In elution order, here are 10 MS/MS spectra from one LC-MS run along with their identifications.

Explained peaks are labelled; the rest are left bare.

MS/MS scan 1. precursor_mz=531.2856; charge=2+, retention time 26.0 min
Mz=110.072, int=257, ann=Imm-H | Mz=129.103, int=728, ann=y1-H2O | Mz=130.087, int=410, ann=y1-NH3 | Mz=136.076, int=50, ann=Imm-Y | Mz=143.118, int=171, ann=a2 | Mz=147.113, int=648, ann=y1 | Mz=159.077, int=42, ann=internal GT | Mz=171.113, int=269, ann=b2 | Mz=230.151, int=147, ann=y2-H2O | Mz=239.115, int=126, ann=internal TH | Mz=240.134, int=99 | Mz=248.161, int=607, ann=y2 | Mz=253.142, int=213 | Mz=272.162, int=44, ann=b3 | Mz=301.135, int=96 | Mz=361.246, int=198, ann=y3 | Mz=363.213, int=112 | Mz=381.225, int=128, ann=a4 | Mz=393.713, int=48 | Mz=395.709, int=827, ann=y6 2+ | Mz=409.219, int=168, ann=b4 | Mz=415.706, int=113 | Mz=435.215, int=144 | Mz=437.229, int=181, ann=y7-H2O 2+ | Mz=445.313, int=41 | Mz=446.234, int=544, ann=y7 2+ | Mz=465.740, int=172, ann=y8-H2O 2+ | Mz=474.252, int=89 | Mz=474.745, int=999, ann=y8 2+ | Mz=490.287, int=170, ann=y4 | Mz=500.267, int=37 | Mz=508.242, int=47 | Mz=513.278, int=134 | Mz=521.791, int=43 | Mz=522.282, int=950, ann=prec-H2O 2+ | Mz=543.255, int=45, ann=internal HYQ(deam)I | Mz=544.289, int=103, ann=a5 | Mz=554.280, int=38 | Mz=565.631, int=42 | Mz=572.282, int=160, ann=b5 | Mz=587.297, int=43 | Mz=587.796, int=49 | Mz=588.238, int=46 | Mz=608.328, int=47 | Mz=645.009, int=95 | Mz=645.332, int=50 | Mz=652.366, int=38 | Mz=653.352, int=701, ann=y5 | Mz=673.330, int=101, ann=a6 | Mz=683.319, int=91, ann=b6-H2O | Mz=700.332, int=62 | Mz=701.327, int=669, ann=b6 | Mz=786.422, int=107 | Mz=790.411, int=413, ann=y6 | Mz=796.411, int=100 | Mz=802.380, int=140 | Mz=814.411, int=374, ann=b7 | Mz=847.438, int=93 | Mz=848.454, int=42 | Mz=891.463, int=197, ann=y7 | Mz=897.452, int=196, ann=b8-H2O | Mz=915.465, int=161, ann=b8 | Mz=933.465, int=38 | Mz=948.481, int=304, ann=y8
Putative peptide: LGTHYQ(deam)ITK
Match confidence: 99%
Error: +1.3 ppm; Measured neutral mass: 1060.557 Da

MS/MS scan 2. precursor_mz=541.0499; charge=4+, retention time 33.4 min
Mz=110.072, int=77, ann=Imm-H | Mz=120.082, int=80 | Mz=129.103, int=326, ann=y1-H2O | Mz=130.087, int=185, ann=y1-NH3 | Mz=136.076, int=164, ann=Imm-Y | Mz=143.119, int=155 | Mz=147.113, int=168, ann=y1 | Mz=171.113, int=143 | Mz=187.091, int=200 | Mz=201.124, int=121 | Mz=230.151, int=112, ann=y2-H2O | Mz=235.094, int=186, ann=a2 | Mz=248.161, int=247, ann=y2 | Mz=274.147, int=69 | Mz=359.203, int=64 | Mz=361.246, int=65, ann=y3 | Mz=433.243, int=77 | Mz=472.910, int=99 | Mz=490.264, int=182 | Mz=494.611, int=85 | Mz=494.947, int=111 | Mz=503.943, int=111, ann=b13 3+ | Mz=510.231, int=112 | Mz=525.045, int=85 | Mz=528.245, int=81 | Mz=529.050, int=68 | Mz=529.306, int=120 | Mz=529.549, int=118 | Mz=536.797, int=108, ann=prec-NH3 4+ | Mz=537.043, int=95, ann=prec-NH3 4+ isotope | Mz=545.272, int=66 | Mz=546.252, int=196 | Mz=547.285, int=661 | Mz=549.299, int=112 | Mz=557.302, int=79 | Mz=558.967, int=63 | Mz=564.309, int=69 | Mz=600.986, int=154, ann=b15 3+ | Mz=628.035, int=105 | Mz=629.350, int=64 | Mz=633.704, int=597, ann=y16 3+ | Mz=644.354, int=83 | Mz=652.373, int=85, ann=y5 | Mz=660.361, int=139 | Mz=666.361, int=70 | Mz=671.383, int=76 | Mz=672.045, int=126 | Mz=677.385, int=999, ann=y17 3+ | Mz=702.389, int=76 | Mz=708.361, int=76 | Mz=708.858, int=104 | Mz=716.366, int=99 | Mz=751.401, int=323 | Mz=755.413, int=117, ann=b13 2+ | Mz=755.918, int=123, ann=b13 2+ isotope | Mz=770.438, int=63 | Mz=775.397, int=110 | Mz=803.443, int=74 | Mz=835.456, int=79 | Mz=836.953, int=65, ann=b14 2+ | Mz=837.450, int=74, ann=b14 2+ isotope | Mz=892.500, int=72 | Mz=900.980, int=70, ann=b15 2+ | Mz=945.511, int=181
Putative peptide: MMAEVVRRKLGTHYQITK
Match confidence: 90%
Error: +2.1 ppm; Measured neutral mass: 2160.170 Da

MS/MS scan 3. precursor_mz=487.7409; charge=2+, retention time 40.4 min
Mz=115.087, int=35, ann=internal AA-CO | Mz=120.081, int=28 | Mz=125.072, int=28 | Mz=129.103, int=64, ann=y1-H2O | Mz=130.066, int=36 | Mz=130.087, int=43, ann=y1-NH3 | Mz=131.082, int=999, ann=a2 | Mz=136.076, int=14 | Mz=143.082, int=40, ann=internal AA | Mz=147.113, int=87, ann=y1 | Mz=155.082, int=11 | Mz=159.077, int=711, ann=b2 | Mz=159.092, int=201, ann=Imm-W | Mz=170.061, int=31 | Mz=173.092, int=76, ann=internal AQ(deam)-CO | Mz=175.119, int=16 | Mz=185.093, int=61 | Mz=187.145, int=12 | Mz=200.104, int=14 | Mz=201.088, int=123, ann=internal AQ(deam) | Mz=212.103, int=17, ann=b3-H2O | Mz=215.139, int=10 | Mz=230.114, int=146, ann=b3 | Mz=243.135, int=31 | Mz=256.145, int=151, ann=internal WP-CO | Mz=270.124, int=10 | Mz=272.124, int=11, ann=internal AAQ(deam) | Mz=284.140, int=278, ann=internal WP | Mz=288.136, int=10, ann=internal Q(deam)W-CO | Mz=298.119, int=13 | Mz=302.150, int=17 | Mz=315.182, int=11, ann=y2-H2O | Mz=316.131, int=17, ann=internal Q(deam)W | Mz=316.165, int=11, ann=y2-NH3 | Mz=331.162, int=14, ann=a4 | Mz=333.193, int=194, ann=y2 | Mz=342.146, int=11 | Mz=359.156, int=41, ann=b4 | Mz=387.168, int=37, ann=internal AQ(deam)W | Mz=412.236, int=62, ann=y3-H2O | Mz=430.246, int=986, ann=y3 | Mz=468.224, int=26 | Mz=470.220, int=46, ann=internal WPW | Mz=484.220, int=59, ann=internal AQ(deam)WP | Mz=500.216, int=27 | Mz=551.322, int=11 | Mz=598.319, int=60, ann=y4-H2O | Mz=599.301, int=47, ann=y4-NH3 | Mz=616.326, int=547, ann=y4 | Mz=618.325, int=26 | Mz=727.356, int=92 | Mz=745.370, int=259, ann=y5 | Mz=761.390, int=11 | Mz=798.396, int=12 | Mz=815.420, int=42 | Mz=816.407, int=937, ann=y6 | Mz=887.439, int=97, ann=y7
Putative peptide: SAAQ(deam)WPWK
Match confidence: 99%
Error: +1.5 ppm; Measured neutral mass: 973.467 Da

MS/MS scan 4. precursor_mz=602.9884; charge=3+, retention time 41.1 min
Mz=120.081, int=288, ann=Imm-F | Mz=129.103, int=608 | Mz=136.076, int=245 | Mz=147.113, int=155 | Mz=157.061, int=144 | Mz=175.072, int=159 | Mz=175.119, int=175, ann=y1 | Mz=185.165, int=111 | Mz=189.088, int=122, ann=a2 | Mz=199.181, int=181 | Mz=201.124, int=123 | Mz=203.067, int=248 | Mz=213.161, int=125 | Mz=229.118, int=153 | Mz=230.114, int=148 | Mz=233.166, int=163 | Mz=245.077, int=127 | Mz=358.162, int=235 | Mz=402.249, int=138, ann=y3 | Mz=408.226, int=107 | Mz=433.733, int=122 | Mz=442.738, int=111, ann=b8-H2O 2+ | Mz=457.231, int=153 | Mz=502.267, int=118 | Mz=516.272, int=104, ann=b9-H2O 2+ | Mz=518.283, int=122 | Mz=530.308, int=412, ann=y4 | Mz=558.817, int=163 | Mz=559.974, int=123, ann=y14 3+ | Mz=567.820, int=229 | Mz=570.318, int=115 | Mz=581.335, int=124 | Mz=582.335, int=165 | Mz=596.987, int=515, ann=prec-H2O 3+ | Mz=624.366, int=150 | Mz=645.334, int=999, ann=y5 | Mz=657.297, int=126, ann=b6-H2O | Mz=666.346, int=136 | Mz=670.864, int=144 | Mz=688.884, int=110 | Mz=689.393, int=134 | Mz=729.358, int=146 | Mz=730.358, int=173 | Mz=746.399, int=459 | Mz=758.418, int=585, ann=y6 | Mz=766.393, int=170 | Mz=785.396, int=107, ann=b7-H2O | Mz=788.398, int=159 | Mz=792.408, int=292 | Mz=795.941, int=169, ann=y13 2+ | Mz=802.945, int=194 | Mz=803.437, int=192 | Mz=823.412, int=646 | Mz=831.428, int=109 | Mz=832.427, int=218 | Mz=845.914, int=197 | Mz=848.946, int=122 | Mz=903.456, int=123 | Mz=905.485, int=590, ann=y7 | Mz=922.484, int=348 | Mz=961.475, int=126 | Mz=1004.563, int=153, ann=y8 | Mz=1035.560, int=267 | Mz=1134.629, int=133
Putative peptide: ESGSKWKVFIDQINR
Match confidence: 99%
Error: +0.5 ppm; Measured neutral mass: 1805.943 Da

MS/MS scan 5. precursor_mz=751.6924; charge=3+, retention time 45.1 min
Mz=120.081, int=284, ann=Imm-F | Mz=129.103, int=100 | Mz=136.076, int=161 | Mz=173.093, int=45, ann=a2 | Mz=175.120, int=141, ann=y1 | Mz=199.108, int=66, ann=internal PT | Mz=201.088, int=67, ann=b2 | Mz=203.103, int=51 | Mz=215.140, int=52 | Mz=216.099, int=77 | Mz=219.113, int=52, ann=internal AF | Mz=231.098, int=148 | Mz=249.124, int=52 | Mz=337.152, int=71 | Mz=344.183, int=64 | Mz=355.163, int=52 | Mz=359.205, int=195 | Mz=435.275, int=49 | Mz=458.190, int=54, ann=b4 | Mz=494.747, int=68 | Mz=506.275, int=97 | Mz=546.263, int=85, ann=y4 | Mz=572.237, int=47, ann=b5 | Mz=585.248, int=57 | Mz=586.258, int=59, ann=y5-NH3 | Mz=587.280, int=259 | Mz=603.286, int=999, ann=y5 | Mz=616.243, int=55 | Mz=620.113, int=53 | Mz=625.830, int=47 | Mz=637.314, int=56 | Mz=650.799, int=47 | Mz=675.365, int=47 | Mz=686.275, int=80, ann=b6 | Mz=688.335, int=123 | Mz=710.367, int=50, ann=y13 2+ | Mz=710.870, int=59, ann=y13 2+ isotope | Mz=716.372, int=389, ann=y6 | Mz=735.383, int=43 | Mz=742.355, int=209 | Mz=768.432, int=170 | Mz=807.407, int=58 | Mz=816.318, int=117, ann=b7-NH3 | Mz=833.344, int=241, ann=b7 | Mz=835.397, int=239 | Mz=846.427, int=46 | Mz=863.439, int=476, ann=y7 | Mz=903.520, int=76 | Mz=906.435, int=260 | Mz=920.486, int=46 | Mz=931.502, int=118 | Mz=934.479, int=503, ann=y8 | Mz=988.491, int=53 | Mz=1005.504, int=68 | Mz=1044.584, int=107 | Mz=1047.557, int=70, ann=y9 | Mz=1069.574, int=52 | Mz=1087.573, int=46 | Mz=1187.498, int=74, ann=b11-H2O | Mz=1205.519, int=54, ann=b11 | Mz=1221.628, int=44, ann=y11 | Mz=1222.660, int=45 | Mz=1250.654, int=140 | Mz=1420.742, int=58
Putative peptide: AEQENNFPTSSIAFLGQNER isolated at M+1
Match confidence: 90%
Measured neutral mass: 2252.055 Da (M+1 peak)

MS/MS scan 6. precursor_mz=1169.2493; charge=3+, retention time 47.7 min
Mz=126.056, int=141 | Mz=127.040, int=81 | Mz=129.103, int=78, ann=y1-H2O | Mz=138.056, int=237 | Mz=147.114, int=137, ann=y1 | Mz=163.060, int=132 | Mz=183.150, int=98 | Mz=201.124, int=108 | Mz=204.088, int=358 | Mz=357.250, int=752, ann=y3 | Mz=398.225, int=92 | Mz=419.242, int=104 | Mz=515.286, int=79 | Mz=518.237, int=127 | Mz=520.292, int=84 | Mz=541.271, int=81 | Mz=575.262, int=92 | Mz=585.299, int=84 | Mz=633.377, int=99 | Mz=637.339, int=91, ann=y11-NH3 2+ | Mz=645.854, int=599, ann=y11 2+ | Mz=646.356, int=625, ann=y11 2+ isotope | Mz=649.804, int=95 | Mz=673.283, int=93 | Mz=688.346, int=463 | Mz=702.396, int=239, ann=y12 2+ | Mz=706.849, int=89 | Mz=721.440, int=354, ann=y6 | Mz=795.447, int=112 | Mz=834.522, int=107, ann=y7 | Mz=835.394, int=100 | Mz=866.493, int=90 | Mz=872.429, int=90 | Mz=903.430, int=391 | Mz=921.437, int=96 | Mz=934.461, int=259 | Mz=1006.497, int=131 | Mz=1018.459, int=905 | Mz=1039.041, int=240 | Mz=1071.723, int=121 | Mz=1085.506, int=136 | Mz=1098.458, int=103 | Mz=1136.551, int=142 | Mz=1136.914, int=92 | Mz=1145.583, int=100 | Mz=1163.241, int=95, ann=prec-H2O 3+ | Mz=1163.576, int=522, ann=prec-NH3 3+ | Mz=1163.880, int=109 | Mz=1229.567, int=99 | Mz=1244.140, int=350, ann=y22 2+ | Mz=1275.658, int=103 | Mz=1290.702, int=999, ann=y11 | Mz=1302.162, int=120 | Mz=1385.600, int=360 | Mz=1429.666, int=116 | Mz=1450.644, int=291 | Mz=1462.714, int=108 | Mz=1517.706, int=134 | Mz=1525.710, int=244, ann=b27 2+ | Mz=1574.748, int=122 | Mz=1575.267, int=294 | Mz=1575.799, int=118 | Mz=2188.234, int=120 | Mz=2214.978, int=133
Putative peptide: (ac)-GQYQGLSQDPNSLSNLDQDLPNNMIHQVPIK
Match confidence: 90%
Error: +9.0 ppm; Measured neutral mass: 3504.726 Da

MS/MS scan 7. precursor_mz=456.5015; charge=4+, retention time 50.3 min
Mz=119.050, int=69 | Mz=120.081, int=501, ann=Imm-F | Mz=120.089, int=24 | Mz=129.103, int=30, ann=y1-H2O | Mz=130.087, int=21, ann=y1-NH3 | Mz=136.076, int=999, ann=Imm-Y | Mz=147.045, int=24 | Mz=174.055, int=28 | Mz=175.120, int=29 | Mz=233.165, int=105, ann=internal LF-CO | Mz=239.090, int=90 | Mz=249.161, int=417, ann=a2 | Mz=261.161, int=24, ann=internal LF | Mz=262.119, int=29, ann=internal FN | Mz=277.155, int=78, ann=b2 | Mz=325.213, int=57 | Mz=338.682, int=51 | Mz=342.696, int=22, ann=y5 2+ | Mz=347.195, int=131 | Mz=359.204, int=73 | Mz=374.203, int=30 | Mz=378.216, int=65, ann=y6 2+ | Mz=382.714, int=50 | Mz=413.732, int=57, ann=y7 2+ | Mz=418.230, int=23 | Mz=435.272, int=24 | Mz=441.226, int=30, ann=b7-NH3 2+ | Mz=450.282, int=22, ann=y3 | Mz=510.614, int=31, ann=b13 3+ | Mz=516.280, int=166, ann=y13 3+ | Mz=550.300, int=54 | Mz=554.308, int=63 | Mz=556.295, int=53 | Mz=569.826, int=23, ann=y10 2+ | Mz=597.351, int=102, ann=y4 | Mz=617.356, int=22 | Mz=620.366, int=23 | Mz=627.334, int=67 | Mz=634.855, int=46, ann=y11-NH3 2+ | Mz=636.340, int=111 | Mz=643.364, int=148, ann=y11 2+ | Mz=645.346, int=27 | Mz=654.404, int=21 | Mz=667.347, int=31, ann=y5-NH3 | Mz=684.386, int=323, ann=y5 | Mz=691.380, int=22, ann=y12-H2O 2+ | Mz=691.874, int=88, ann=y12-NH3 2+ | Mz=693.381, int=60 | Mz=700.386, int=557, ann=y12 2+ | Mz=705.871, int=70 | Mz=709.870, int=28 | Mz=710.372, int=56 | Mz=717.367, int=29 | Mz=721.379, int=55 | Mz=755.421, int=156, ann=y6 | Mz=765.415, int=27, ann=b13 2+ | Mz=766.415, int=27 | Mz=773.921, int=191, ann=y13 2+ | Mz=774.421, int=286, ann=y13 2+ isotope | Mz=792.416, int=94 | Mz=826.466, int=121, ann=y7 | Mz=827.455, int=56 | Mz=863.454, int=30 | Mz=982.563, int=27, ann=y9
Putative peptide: YLFNFRGVAASFRFK
Match confidence: 99%
Error: +4.9 ppm; Measured neutral mass: 1821.977 Da

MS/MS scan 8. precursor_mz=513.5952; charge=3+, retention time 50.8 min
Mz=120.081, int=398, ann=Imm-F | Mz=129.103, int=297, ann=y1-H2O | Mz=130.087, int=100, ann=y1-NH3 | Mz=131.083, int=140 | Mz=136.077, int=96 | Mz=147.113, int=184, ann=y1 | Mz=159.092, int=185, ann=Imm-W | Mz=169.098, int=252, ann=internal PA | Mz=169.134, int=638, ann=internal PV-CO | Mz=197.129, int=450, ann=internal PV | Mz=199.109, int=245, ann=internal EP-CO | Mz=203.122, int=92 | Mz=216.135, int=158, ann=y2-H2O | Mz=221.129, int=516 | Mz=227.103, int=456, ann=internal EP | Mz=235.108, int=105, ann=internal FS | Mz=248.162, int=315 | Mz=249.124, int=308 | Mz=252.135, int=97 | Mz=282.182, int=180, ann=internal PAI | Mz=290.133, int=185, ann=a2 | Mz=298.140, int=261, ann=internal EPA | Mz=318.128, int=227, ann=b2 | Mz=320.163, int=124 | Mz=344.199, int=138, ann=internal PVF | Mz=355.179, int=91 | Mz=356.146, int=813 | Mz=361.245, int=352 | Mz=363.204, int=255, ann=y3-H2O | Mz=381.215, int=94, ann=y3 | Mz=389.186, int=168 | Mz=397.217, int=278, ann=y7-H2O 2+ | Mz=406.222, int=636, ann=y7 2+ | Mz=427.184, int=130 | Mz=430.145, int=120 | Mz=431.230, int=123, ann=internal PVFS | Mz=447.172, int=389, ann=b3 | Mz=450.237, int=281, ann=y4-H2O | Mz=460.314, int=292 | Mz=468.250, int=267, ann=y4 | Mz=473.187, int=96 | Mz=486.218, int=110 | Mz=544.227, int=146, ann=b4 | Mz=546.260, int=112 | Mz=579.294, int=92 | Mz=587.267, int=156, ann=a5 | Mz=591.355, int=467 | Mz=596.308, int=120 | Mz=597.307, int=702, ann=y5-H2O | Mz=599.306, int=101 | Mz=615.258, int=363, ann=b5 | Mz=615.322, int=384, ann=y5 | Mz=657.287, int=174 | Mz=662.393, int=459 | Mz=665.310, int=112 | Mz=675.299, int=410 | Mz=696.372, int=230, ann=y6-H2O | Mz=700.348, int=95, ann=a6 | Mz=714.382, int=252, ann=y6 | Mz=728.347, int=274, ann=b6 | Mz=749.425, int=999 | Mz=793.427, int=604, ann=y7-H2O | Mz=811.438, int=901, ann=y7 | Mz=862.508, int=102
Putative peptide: WMEPAIPVFSFSK
Match confidence: 99%
Error: -0.1 ppm; Measured neutral mass: 1537.764 Da

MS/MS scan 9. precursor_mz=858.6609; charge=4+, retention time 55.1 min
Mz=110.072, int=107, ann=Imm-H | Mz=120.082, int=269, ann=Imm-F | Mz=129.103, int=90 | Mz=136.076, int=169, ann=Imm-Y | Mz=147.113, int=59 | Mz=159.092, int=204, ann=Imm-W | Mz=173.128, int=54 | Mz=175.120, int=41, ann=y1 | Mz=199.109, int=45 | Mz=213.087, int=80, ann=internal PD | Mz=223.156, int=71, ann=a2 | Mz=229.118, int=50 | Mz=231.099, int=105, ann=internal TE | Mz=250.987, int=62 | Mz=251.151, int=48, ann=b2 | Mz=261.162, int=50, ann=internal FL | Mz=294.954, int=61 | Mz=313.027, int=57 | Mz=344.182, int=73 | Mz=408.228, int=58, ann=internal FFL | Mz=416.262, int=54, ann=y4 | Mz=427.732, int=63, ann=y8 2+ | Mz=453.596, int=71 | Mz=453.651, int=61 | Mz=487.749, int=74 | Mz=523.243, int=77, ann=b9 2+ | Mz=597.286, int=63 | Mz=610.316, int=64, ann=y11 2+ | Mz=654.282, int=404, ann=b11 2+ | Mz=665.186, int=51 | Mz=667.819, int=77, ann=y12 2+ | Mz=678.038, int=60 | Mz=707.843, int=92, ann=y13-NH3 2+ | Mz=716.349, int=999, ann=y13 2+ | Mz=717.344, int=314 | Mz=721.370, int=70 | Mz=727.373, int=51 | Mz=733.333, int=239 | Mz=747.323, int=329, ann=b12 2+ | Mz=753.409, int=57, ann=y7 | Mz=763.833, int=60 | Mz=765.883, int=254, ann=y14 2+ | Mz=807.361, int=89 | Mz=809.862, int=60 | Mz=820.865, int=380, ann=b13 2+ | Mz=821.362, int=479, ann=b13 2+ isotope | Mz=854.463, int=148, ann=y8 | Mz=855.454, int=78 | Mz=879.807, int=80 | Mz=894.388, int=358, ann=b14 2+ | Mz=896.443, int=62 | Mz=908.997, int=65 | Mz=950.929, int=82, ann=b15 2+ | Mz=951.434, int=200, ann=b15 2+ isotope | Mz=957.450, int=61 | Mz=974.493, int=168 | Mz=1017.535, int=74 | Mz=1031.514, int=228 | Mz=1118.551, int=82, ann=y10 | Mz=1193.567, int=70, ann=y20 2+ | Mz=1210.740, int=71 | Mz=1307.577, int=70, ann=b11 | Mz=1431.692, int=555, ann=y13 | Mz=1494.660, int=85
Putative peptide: HLLEQHGDDFDWFFLVPDTTYTEAHGLAR isolated at M+1
Match confidence: 90%
Measured neutral mass: 3430.614 Da (M+1 peak)

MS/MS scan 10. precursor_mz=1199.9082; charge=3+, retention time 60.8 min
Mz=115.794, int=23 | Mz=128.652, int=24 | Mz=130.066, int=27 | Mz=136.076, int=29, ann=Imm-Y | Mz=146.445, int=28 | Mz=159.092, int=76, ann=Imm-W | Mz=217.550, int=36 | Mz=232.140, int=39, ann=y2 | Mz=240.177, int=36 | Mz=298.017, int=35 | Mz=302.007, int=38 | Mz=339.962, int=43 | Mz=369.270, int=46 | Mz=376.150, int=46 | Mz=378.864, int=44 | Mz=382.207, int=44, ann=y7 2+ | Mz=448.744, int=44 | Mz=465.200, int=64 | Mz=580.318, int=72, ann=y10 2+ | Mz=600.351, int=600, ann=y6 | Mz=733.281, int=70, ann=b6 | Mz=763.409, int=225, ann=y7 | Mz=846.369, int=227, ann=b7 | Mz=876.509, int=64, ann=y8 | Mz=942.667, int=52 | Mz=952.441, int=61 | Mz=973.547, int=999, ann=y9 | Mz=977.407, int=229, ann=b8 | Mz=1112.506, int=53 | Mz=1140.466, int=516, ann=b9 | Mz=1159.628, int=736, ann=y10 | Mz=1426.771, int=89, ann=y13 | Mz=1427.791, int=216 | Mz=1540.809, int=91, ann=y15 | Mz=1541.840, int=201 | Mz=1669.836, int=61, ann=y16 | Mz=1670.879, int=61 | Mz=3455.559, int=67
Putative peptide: TSEYHDIMYPAWTFWEGGPAVWPIYPTGLGR
Match confidence: 90%
Error: +4.6 ppm; Measured neutral mass: 3596.703 Da

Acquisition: Taxon: Homo sapiens. Digestion was done with trypsin. Note that fragmentation was by HCD.